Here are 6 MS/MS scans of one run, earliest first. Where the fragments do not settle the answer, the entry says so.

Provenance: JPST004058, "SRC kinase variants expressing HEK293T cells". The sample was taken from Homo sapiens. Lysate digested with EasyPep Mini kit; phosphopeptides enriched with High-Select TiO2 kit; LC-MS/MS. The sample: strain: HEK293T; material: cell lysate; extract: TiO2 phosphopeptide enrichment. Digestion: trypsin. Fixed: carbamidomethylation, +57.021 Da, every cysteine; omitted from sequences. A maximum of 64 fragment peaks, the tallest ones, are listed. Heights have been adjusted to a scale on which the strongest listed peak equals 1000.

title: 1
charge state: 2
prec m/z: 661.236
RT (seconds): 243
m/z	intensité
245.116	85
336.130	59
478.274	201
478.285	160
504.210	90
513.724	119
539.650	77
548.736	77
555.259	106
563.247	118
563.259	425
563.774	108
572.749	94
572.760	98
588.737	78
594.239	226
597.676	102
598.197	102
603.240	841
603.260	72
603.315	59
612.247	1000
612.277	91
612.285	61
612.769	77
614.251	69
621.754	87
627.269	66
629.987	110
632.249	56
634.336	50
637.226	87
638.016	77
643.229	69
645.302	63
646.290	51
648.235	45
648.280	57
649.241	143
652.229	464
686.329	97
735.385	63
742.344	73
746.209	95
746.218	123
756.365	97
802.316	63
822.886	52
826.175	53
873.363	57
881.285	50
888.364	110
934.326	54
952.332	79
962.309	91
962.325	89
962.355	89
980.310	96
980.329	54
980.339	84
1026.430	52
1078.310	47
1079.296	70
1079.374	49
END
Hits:
1. (pyro)-QSHS(ph)SSS(ph)PHPK: toss-up, 45%
2. (pyro)-QSHSS(ph)SS(ph)PHPK: long shot, 20%
3. (pyro)-QSHS(ph)S(ph)SSPHPK: long shot, 10%
Peak annotations for the leading candidate:
336.130  b(3)
478.274  y(4)
539.650  b(9)^2+
612.247  precursor-98^2+
627.269  y(5)-18
634.336  y(6)-98
652.229  precursor-18^2+
746.218  b(7)-98
802.316  y(7)-17
826.175  b(7)-18
888.364  y(8)-98
980.329  b(9)-98
1078.310  b(9)

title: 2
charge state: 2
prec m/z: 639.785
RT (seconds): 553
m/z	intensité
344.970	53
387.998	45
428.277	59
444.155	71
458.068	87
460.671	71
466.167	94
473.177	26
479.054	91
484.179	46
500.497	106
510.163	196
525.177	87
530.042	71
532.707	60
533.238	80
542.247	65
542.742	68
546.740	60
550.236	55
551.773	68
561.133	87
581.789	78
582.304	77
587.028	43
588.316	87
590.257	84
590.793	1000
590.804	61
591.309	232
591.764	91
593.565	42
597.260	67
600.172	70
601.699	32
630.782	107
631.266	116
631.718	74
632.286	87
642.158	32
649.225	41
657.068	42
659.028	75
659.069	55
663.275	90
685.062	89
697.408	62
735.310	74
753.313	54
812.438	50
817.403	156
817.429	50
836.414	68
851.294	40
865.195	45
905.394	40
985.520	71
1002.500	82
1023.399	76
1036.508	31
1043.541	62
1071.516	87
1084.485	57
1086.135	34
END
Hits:
1. HGSSDISS(ph)PRR: likely, 80%
2. HGSSDIS(ph)SPRR: long shot, 20%
Peak annotations for the leading candidate:
428.277  y(3)
466.167  b(5)-18
484.179  b(5)
542.742  y(9)^2+
590.793  precursor-98^2+
597.260  b(6)
630.782  precursor-18^2+
631.266  precursor-17^2+
697.408  y(6)-98
753.313  b(8)-98
812.438  y(7)-98
851.294  b(8)
1043.541  y(10)-98
1084.485  y(9)

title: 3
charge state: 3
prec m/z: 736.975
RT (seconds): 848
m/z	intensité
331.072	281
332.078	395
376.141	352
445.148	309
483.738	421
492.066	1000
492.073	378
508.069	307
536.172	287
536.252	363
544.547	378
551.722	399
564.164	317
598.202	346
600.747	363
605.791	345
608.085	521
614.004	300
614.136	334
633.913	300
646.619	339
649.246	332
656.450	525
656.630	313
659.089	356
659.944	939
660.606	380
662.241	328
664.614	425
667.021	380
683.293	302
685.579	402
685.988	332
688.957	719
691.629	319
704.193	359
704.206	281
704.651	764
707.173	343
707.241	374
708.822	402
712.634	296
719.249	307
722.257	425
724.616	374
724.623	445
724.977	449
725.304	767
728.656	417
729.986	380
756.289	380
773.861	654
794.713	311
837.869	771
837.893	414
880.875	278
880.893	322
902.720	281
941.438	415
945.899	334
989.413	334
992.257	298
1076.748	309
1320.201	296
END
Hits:
1. GSSGCSEAGGAGHEEGRAS(ph)PLR: toss-up, 55%
Peak annotations:
536.172  b(6)
659.944  y(19)^3+
688.957  y(20)^3+
708.822  y(13)^2+
880.893  y(17)^2+
989.413  y(19)^2+

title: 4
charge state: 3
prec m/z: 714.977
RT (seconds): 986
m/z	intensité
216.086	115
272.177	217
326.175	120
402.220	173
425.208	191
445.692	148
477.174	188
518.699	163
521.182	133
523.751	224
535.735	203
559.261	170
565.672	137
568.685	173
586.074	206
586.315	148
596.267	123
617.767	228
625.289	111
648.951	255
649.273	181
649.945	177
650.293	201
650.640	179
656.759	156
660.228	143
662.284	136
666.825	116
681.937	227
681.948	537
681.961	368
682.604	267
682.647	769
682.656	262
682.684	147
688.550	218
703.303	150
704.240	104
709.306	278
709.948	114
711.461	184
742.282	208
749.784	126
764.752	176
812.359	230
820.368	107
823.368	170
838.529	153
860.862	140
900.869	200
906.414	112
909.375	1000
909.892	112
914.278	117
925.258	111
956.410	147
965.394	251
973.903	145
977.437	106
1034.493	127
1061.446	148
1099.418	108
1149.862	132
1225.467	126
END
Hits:
1. VPEPPSSHSQGSGPSSGS(ph)PER: toss-up, 55%
2. VPEPPSSHSQGSGPS(ph)SGSPER: long shot, 15%
3. VPEPPSSHSQGSGPSS(ph)GSPER: long shot, 15%
Peak annotations for the leading candidate:
326.175  b(3)
523.751  b(10)^2+
656.759  y(13)^2+
709.306  precursor-17^3+
860.862  y(17)^2+
900.869  y(18)-17^2+
909.375  y(18)^2+
965.394  y(19)-17^2+
973.903  y(19)^2+
1225.467  y(12)

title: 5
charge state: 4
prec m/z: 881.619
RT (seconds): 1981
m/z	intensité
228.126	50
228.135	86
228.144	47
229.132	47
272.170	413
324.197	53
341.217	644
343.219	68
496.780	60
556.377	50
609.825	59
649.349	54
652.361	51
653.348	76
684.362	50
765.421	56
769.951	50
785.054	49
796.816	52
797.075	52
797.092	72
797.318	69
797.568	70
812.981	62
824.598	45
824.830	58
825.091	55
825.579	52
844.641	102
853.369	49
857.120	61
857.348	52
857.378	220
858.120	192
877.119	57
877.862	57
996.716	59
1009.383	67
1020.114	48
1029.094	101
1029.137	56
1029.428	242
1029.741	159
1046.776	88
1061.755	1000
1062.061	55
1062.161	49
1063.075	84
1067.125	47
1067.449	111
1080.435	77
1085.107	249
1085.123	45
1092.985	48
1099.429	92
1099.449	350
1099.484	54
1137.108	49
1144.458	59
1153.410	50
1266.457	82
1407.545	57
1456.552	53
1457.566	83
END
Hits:
1. VQIPVSRPDPEPVS(ph)DNEEDSY(ph)DEEIHDPR: long shot, 35%
2. VQIPVSRPDPEPVSDNEEDS(ph)Y(ph)DEEIHDPR: long shot, 20%
3. VQIPVSRPDPEPVS(ph)DNEEDS(ph)YDEEIHDPR: long shot, 5%
Peak annotations for the leading candidate:
228.135  b(2)
272.170  y(2)
324.197  b(3)-17
341.217  b(3)
496.780  b(9)^2+
609.825  b(11)^2+
649.349  b(12)-18^2+
844.641  y(20)^3+
857.120  precursor-98^4+
857.378  precursor-98^4+ M+1
877.119  precursor-18^4+
1061.755  y(26)^3+
1099.449  y(27)^3+
1153.410  y(18)^2+
1266.457  y(20)^2+

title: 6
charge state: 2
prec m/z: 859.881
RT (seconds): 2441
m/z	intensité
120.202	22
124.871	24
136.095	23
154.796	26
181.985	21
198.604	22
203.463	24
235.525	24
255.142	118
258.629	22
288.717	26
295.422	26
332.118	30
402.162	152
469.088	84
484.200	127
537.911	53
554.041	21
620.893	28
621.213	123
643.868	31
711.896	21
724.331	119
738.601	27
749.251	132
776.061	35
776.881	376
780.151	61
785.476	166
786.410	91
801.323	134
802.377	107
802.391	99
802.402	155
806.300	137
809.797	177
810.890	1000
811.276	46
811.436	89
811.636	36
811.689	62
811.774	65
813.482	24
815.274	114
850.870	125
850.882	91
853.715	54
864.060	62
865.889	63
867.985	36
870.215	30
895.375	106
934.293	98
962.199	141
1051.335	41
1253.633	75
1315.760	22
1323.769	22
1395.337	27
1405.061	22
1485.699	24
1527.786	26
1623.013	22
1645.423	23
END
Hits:
1. S(ph)PNSHDSEPWTLLR: toss-up, 60%
Peak annotations:
785.476  y(6)
810.890  precursor-98^2+
850.870  precursor-18^2+
934.293  b(8)
1253.633  y(10)